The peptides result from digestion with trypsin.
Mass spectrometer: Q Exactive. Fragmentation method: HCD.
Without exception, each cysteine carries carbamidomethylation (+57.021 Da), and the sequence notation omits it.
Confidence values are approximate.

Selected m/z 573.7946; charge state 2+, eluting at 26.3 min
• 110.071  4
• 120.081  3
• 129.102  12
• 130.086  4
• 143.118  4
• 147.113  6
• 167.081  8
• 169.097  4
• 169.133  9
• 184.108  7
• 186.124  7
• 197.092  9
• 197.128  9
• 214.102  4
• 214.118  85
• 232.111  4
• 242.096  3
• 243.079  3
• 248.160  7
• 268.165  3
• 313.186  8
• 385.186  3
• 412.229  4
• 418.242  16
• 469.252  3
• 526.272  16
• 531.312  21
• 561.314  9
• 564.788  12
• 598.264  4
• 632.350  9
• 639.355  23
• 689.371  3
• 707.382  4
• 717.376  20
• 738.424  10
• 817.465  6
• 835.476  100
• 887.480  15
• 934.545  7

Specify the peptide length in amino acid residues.
Length: 11 residues.

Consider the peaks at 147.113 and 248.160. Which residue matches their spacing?
The residue matching the gap of 101.047 is threonine (T), residue mass 101.048.

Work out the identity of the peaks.
147.113 -> y1; 248.160 -> y2; 531.312 -> y5; 717.376 -> y7; 887.480 -> y9; 129.102 -> y1-H2O; 130.086 -> y1-NH3; 242.096 -> b2-H2O; 243.079 -> b2-NH3; 598.264 -> b6-H2O; 232.111 -> a2; 564.788 -> precursor-H2O^2

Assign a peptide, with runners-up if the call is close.
QMGLGEPSVTK, near certain
Likely also present: VNVPVIGGHAGK/2 at m/z 574.33, with 214.118 -> b2; 313.186 -> b3; 412.229 -> y4; 469.252 -> y5; 526.272 -> y6; 639.355 -> y7; 738.424 -> y8; 835.476 -> y9; 934.545 -> y10